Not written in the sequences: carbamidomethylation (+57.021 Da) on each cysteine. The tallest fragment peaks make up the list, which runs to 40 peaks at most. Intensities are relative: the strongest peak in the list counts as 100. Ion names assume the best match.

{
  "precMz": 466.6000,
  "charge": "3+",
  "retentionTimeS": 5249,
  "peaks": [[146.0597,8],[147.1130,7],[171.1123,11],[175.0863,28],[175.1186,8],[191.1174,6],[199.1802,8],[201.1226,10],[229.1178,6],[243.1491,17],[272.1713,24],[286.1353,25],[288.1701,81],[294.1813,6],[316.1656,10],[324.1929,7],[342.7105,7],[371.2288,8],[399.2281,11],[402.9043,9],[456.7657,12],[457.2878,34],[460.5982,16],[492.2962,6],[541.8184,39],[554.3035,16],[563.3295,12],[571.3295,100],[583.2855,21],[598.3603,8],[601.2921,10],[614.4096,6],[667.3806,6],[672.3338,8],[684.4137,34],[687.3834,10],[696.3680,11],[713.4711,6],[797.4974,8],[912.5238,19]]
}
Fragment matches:
ion	m/z
y(5)	571.3295
a(2)	288.1701
y(10)^2+	541.8184
y(6)	684.4137
y(4)	457.2878
a(1)	175.0863
y(2)	272.1713
b(5)-H2O	583.2855
y(8)	912.5238
y(5)-NH3	554.3035
prec-H2O^3+	460.5982
y(8)^2+	456.7657
internal-IG	171.1123
b(6)-H2O	696.3680
b(2)	316.1656
internal-LD-CO	201.1226
b(5)	601.2921
y(1)	175.1186
y(7)	797.4974
y(11)^2+	598.3603
y(6)^2+	342.7105
internal-LD	229.1178
y(6)-NH3	667.3806
Proposed peptide: W[+15.9949]IGLDLINGKPR (0.90)
Mods: oxidation on W1; Formula: C64H104N18O17; Theoretical neutral mass: 1396.7827 Da; Error: -3.2 ppm; Explained intensity: 76%; Bond coverage: 9 of 11; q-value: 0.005; Observed mass: 1396.778 Da; Residues the ladder does not order: G3-L4, G9-K10

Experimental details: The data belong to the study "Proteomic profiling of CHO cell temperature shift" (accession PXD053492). Species of origin: Cricetulus griseus. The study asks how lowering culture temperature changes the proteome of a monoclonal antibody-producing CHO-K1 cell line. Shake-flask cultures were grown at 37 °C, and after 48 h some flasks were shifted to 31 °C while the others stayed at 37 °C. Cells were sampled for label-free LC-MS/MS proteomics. The protease used was trypsin. The instrument in this experiment was Orbitrap Eclipse; ions were fragmented by HCD.